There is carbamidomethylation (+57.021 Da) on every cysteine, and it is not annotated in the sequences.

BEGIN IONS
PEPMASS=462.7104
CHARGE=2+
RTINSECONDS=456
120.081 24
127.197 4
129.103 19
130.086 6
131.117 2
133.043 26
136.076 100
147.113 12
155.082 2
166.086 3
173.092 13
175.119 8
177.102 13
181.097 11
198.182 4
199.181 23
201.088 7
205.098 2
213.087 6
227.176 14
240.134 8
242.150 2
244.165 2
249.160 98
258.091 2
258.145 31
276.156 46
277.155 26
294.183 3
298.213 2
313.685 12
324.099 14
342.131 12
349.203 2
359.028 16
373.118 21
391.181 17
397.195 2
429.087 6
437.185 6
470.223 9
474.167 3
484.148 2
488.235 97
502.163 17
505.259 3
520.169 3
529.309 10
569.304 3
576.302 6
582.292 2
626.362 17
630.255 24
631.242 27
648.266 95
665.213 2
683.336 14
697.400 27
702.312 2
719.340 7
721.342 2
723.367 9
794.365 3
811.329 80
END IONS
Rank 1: IYCPDEK, probability 99%
Modified residues: only the fixed ones | Mass error: +0.4 ppm | Intensity explained: 70% | Bonds covered: 6 of 6 | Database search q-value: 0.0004 | Observed mass: 923.406 Da | Order not shown by the fragments: none
Annotation: 129.103 [y1-H2O]; 130.086 [y1-NH3]; 133.043 [imm. C(cam)]; 136.076 [imm. Y]; 147.113 [y1]; 213.087 [internal-PD]; 249.160 [a2]; 258.091 [internal-CP]; 258.145 [y2-H2O]; 276.156 [y2]; 277.155 [b2]; 324.099 [internal-YC]; 342.131 [internal-PDE]; 373.118 [internal-CPD]; 391.181 [y3]; 437.185 [b3]; 470.223 [y4-H2O]; 488.235 [y4]; 502.163 [internal-CPDE]; 630.255 [y5-H2O]; 648.266 [y5]; 811.329 [y6]

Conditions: The protein sample was treated with trypsin for digestion. Peptide fragmentation: HCD.